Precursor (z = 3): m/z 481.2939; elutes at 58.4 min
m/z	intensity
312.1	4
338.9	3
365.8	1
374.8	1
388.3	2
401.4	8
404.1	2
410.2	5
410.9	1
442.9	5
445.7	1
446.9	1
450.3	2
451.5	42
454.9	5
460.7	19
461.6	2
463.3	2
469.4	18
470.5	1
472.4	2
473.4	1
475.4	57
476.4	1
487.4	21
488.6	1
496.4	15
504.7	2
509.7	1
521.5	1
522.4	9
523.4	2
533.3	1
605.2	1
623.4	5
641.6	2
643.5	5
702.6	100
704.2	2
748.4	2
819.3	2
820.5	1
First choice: (+304.21)-VWGTATAK(+304.21) (99%)
Chemical formula: C54[13C]14H110N12[15N]4O17 | Backbone bonds with an ion: 4 of 7 | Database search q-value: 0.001
Peak identities:
| m/z | ion |
|---|---|
| 475.4 | precursor-H2O³⁺ |
| 451.5 | y1 or b6-H2O²⁺ |
| 487.4 | b7-H2O²⁺ |
| 460.7 | b6²⁺ |
| 496.4 | b7²⁺ |
| 522.4 | y2 |
| 401.4 | b5-H2O²⁺ |
| 410.2 | b5²⁺ |
| 623.4 | y3 |
| 312.1 | y3²⁺ |
| 819.3 | b5 |
| 748.4 | b4 |
| 523.4 | y2 isotope |
| 820.5 | b5 isotope |

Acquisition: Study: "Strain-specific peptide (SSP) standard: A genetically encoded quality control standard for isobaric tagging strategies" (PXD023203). organism=Mus musculus. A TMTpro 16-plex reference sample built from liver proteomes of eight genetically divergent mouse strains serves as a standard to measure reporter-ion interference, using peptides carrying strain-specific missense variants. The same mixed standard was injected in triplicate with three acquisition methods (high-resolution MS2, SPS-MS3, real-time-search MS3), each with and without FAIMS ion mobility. Sample conditions: material: liver; mixed channels: liver from 8 mouse strains (129S1/SvImJ, A/J, C57BL/6J, CAST/EiJ, NOD/ShiLtJ, NZO/HlLtJ, PWK/PhJ, WSB/EiJ). Proteolytic enzyme: trypsin. How were the spectra acquired? On Orbitrap Eclipse, using CID. Fragment m/z values are accurate only to about 0.5.